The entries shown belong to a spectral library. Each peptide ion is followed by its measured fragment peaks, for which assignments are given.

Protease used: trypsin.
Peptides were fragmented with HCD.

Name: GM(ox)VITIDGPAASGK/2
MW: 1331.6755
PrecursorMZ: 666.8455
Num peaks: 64
141.07 2 b2-CH4SO
147.11 4 y1
149.02 2
149.04 3
155.08 2 int GP
159.09 3
159.11 5
167.05 9
171.11 2
173.13 2
175.12 2
185.09 3
185.16 4
187.11 4 y2-NH3
188.04 19
195.55 1
205.06 66 b2
207.06 2
215.14 3 int IT
221.08 3
225.04 10
239.09 11
240.13 3 b3-CH4SO
241.59 2
276.14 2 a3
285.01 11
291.17 12 y3
299.06 11
304.13 49 b3
304.17 3
341.02 8
343.00 2
355.03 3
355.07 23
359.03 100
362.20 4 y4
389.22 3
412.18 4
418.99 7
429.09 16
473.26 5
489.61 2
491.26 2
512.27 3
530.30 8 y6
563.94 3
584.38 3
587.31 38 y7
635.81 4
644.33 3
702.34 22 y8
735.37 3
746.03 2
767.90 3
815.42 20 y9
881.50 5
916.47 51 y10
945.51 9
1029.56 21 y11
1082.54 3
1089.50 4
1090.51 4
1128.63 4 y12
1130.64 3
P(correct): 99%

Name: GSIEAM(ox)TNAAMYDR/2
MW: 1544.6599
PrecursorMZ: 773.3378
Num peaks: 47
147.11 5
169.10 6
175.12 36 y1
201.12 4 int SI
215.14 4 int IE-CO
225.10 19
230.15 4 a3
236.07 8
240.13 46 b3-H2O
243.13 16 int IE
253.09 100
258.14 20 b3
264.20 4
290.14 11 y2
300.15 8
318.12 4
327.13 8
330.11 10 int EAM(ox)-H2O
348.12 4 int EAM(ox)
387.19 10 b4
421.18 8
453.21 29 y3
458.23 6 b5
526.32 6
527.33 6
534.26 7
584.25 38 y4
655.29 45 y5
662.04 5
710.34 18
726.32 36 y6
840.37 52 y7
897.67 6
941.41 91 y8
950.44 8
1024.45 54 y9-CH4SO
1063.55 7
1088.44 37 y9
1089.46 18
1095.49 71 y10-CH4SO
1134.58 5
1159.48 49 y10
1206.51 8
1224.53 38 y11-CH4SO
1231.62 44
1288.53 21 y11
1295.62 37
P(correct): 99%